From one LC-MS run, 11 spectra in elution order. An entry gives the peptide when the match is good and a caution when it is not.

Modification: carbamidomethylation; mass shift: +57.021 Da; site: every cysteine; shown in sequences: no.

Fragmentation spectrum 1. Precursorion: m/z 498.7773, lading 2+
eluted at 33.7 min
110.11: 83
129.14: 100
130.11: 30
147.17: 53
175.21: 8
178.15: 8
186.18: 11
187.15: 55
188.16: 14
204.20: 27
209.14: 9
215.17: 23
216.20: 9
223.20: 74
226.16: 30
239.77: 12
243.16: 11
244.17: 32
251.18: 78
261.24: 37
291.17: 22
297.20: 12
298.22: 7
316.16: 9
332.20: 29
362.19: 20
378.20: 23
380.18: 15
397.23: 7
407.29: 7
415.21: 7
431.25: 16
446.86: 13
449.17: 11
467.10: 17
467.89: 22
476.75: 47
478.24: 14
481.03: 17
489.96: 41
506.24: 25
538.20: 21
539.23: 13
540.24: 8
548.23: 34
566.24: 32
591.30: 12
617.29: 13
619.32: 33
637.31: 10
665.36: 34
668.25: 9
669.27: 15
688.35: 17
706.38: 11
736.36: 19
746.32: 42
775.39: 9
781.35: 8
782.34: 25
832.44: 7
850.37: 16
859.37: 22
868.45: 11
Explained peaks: 147.17 [y1] | 261.24 [y2] | 332.20 [y3] | 431.25 [y4] | 617.29 [y6] | 746.32 [y7] | 859.37 [y8] | 251.18 [b2] | 380.18 [b3] | 467.10 [b4] | 566.24 [b5] | 665.36 [b6] | 736.36 [b7] | 850.37 [b8] | 129.14 [y1-H2O] | 243.16 [y2-H2O] | 362.19 [b3-H2O] | 449.17 [b4-H2O] | 548.23 [b5-H2O] | 832.44 [b8-H2O] | 223.20 [a2] | 489.96 [prec-H2O(2+)]
Ranking:
1. HLESVVANK | 0.99
Theoretical neutral mass: 995.5400 Da; Measured neutral mass: 995.540 Da

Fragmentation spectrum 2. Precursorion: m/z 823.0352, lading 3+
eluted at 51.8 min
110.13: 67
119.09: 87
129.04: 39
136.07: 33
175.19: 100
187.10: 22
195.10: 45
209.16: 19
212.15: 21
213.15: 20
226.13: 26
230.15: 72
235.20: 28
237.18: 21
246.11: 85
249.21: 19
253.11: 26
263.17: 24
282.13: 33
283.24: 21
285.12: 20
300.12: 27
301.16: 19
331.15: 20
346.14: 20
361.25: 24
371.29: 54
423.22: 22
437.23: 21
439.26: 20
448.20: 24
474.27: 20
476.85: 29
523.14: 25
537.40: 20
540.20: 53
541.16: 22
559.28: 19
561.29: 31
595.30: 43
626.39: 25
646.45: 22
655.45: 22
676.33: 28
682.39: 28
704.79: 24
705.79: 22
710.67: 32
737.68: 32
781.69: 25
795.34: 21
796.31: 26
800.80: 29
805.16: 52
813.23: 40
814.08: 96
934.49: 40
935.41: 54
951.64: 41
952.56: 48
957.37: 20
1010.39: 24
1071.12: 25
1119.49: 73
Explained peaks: 175.19 [y1] | 246.11 [y2] | 361.25 [y3] | 595.30 [y5] | 682.39 [y6] | 957.37 [y8] | 781.69 [y13(2+)] | 1071.12 [y19(2+)] | 1119.49 [y20(2+)] | 230.15 [b2] | 212.15 [b2-H2O] | 423.22 [b5-H2O] | 110.13 [imm H] | 136.07 [imm Y]
Ranking:
1. TQPGGYADDHPELEQFSPHDAR | 0.90
Theoretical neutral mass: 2466.0836 Da; Measured neutral mass: 2466.084 Da

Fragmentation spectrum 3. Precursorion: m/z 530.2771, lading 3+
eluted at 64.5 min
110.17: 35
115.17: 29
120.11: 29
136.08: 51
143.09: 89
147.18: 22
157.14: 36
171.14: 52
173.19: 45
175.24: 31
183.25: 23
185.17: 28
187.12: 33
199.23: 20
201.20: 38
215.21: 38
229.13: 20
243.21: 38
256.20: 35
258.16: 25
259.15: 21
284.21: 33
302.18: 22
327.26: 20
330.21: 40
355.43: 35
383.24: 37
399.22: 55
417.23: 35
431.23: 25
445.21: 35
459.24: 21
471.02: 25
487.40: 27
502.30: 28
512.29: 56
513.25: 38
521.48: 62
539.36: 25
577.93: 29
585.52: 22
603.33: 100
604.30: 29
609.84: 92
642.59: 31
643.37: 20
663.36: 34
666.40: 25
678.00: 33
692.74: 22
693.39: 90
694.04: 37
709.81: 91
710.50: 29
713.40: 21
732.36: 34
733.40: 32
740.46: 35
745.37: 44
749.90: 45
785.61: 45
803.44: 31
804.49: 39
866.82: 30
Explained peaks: 175.24 [y1] | 603.33 [y5] | 302.18 [y5(2+)] | 740.46 [y6] | 471.02 [y8(2+)] | 609.84 [y10(2+)] | 666.40 [y11(2+)] | 709.81 [y12(2+)] | 745.37 [y13(2+)] | 171.14 [b2] | 258.16 [b3] | 577.93 [b11(2+)] | 157.14 [y1-H2O] | 417.23 [y3-H2O] | 143.09 [a2] | 110.17 [imm H] | 136.08 [imm Y] | 604.30 [y5 iso1]
Ranking:
1. VASIYDSLHPAM(ox)LR | 0.99
Theoretical neutral mass: 1587.8079 Da; Measured neutral mass: 1587.809 Da

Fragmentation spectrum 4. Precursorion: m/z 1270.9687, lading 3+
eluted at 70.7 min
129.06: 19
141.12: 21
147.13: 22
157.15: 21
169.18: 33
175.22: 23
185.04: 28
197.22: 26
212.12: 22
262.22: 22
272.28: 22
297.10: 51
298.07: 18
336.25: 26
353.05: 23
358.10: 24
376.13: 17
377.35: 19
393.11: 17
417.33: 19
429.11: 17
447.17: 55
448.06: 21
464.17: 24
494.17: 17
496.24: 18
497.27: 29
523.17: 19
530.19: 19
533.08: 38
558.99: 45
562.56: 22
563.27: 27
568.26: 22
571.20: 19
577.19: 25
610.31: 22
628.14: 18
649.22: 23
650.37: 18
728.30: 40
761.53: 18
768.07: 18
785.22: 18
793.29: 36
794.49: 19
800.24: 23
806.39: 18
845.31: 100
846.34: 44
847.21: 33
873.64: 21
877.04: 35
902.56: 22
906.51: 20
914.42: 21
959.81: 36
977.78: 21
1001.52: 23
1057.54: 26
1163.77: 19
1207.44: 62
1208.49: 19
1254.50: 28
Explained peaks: 147.13 [y1] | 649.22 [y6] | 845.31 [y8] | 1057.54 [y10] | 728.30 [y14(2+)] | 393.11 [b3] | 464.17 [b4] | 577.19 [b5] | 129.06 [y1-H2O] | 376.13 [b3-NH3] | 447.17 [b4-NH3] | 846.34 [y8 iso1]
Ranking:
1. QTYALPPRPDLSGGM(ox)GSASSAPAQPQGDVLPVSNSTLK | 0.90
Theoretical neutral mass: 3809.8894 Da; Measured neutral mass: 3809.884 Da

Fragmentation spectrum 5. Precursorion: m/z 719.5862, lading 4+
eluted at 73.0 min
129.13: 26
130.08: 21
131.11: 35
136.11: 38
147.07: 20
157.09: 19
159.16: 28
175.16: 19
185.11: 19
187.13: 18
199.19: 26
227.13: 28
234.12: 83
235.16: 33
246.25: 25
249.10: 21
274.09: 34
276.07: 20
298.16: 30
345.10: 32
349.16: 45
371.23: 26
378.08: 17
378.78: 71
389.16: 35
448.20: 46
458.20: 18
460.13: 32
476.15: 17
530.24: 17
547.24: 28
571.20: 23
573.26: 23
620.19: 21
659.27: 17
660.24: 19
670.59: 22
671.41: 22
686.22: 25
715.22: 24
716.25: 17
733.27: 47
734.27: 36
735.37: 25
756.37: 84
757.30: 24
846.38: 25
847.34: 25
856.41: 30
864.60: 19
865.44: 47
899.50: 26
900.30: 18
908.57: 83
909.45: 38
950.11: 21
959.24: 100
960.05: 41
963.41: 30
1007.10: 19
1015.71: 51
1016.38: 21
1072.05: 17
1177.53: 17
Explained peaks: 147.07 [y1] | 234.12 [y2] | 349.16 [y3] | 175.16 [y3(2+)] | 448.20 [y4] | 547.24 [y5] | 660.24 [y6] | 908.57 [y16(2+)] | 959.24 [y17(2+)] | 1015.71 [y18(2+)] | 1072.05 [y19(2+)] | 274.09 [b2] | 389.16 [b3] | 476.15 [b4] | 733.27 [b6] | 846.38 [b7] | 530.24 [y5-NH3] | 899.50 [y16-H2O(2+)] | 458.20 [b4-H2O] | 136.11 [imm Y] | 159.16 [imm W]
Ranking:
1. LCDSWAILTSGSEDHYDHQLVVDSK | 0.99
Theoretical neutral mass: 2874.3130 Da; Measured neutral mass: 2874.316 Da

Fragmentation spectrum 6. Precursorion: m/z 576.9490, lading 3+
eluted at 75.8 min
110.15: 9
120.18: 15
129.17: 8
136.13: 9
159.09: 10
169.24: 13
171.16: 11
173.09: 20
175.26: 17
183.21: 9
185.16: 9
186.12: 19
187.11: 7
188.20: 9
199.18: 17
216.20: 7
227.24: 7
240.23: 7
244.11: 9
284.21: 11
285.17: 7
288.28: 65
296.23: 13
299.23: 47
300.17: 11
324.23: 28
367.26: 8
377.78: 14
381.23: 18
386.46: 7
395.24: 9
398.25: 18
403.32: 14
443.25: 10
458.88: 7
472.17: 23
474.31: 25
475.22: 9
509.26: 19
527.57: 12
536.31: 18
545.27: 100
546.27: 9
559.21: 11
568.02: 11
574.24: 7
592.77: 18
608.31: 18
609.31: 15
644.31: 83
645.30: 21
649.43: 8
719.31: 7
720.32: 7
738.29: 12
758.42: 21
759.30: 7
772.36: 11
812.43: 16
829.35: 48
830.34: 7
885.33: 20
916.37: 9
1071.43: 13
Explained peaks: 175.26 [y1] | 188.20 [y3(2+)] | 472.17 [y4] | 738.29 [y6] | 885.33 [y7] | 443.25 [y7(2+)] | 1071.43 [y8] | 536.31 [y8(2+)] | 592.77 [y9(2+)] | 649.43 [y10(2+)] | 173.09 [b2] | 244.11 [b3] | 545.27 [b6] | 216.20 [a3] | 110.15 [imm H] | 120.18 [imm F] | 159.09 [imm W] | 546.27 [b6 iso1]
Ranking:
1. DGASTLLWFEHPAER | 0.99
Theoretical neutral mass: 1727.8267 Da; Measured neutral mass: 1727.825 Da

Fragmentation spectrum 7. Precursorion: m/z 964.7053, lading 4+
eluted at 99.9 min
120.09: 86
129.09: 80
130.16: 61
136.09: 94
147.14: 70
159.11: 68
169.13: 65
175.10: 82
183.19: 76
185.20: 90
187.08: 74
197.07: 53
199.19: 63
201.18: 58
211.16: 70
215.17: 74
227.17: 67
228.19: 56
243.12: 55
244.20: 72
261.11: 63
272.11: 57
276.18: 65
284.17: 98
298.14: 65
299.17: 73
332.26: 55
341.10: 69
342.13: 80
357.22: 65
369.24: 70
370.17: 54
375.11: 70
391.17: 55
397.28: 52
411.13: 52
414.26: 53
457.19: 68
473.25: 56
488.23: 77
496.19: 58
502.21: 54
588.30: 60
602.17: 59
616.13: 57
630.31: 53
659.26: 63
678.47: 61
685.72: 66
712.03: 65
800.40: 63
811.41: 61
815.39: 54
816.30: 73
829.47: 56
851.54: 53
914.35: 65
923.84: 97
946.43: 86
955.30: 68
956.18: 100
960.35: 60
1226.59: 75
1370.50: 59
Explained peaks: 147.14 [y1] | 496.19 [y3] | 659.26 [y4] | 960.35 [y7] | 1370.50 [y11] | 272.11 [b3] | 800.40 [b8] | 914.35 [b9] | 678.47 [b13(2+)] | 244.20 [a3] | 129.09 [a2 or y1-H2O] | 136.09 [imm Y] | 159.11 [imm W]
Ranking:
1. GVDDRDAANLLTNCEIVVDSSQLPALEEGDYYWK | 0.90
Theoretical neutral mass: 3854.7945 Da; Measured neutral mass: 3854.792 Da

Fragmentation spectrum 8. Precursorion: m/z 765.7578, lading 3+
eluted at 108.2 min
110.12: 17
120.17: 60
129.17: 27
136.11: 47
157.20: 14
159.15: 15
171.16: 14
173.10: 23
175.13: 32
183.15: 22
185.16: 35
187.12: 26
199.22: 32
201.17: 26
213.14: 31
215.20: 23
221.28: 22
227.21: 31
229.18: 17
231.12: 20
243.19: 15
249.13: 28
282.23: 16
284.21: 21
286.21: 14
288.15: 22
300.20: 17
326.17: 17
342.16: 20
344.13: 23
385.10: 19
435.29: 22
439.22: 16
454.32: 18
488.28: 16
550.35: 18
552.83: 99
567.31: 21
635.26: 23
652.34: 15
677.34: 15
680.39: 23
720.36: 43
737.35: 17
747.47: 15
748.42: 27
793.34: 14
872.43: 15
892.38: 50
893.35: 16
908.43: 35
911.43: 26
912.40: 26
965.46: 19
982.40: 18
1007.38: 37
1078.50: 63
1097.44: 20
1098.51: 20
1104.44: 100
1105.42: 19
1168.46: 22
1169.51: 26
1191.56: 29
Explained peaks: 175.13 [y1] | 288.15 [y2] | 435.29 [y3] | 550.35 [y4] | 720.36 [y6] | 892.38 [y8] | 1007.38 [y9] | 1104.44 [y10] | 552.83 [y10(2+)] | 171.16 [b3(2+)] | 454.32 [b4] | 567.31 [b5] | 284.21 [b5(2+)] | 680.39 [b6] | 793.34 [b7] | 908.43 [b8] | 1078.50 [b10] | 1191.56 [b11] | 652.34 [a6] | 120.17 [imm F] | 893.35 [y8 iso1] | 1105.42 [y10 iso1]
Ranking:
1. KPDLIILDLGLPDGDGIDFIR | 0.99
Theoretical neutral mass: 2294.2522 Da; Measured neutral mass: 2294.252 Da

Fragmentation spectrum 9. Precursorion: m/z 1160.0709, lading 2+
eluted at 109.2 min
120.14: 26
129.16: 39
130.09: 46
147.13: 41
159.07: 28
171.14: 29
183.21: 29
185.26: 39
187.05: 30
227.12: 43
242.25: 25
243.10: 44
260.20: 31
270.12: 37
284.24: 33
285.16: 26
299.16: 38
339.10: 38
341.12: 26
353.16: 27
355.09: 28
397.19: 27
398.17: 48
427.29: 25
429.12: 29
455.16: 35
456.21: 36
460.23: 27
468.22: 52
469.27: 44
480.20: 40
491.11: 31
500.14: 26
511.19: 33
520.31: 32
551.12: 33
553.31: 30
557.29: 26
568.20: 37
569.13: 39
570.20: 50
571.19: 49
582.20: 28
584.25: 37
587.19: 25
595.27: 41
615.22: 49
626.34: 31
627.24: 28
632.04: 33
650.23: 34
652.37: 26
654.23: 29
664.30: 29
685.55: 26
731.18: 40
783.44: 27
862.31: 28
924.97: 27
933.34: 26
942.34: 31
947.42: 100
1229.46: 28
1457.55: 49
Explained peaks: 147.13 [y1] | 480.20 [y3] | 551.12 [y4] | 664.30 [y5] | 947.42 [y8] | 1457.55 [y12] | 270.12 [b3] | 862.31 [b8] | 626.34 [b6-H2O] | 942.34 [b9-NH3] | 185.26 [a2] | 242.25 [a3] | 120.14 [imm F] | 159.07 [imm W]
Ranking:
1. VIGMENAM(ox)PWNLPADLAWFK | 0.60
2. VIGM(ox)ENAMPWNLPADLAWFK | 0.25
These differ only in where the modification sits.
Measured neutral mass: 2318.127 Da

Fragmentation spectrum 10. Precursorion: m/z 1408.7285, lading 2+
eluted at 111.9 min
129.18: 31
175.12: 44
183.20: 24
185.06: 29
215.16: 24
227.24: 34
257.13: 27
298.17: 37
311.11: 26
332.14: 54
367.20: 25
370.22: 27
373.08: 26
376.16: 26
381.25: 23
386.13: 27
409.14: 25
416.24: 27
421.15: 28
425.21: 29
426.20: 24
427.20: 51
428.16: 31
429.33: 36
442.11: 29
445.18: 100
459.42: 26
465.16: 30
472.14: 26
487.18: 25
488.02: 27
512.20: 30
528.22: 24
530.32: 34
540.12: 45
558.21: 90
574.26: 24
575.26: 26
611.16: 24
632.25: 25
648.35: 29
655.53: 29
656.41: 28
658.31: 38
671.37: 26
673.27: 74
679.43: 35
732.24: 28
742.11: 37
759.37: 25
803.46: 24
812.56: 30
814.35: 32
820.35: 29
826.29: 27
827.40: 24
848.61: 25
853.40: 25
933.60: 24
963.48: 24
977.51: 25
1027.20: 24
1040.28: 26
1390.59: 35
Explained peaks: 175.12 [y1] | 673.27 [y6] | 820.35 [y7] | 1040.28 [y9] | 227.24 [b2] | 429.33 [b4] | 558.21 [b5] | 671.37 [b6] | 803.46 [y7-NH3] | 530.32 [a5]
Ranking:
1. IIMAEIPSPLGNITVINGYFPQGESR | 0.90
Theoretical neutral mass: 2815.4579 Da; Measured neutral mass: 2815.442 Da

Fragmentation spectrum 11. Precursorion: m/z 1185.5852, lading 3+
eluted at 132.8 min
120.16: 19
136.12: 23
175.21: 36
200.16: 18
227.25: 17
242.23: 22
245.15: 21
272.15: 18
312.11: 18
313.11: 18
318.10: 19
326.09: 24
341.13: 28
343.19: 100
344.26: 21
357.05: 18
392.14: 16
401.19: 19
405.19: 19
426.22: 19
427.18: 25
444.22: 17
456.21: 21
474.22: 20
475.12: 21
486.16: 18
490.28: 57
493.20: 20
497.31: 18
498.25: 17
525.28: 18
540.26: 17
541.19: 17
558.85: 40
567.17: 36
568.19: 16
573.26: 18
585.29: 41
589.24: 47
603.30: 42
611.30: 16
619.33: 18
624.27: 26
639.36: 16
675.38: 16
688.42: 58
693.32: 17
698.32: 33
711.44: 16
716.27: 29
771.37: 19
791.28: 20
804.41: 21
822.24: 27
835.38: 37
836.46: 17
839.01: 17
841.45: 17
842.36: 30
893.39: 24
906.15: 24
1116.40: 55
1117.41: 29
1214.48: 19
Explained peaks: 175.21 [y1] | 343.19 [y3] | 490.28 [y4] | 589.24 [y5] | 688.42 [y6] | 835.38 [y7] | 245.15 [b2] | 603.30 [b6] | 716.27 [b7] | 326.09 [y3-NH3] | 486.16 [b5-H2O] | 585.29 [b6-H2O] | 698.32 [b7-H2O] | 120.16 [imm F] | 836.46 [y7 iso1]
Ranking:
1. EDGTTVIPFFTSLEALQQAVEDEQAFVVM(ox)PAR | 0.90
Theoretical neutral mass: 3553.7287 Da; Measured neutral mass: 3553.734 Da

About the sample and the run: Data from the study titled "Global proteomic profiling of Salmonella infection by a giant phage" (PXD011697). The biological material was derived from Salmonella phage SPN3US. The sample: material: cells; medium: M9CA medium with glucose. Protease used: trypsin. The experiment used Orbitrap Fusion Lumos as its mass spectrometer. Fragment m/z values are accurate only to about 0.5.